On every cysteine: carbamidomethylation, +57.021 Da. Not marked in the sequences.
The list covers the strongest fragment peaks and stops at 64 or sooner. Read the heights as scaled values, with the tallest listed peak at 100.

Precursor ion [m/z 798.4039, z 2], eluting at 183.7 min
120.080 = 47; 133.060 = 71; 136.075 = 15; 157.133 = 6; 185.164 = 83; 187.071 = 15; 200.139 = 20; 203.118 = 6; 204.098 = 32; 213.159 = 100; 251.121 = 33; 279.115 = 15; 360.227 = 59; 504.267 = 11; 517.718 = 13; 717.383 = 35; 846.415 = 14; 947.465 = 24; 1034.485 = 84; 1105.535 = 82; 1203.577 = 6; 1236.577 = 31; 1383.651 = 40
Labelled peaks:
504.267  y4
717.383  y7 +GGV
846.415  y8 +E
947.465  y9 +T
1034.485  y10 +S
1105.535  y11 +A
1236.577  y12 +M
1383.651  y13 +F
213.159  b2 +IV
360.227  b3 +F
185.164  a2
187.071  internal EG
251.121  internal FM-28
279.115  internal FM
120.080  F immonium
Ranked matches:
* IVFMASTEGGVDIEK (prob. 99%)
Chemical formula: C70H114N16O24S | Theoretical neutral mass: 1594.7913 Da | Precursor mass error: +1.2 ppm | Order taken from the database: I1-V2, G9-V11, D12-K15

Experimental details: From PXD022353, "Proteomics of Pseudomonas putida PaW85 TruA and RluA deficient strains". Derived from Pseudomonas putida KT2440. Experimental condition: strain: PaW85 (KT2440 isogenic); material: whole cells; genotype: rluA deletion; medium: M9 glucose + casamino acids; time: mid-log phase. Digestion protease: trypsin. Instrument of acquisition: LTQ Orbitrap XL.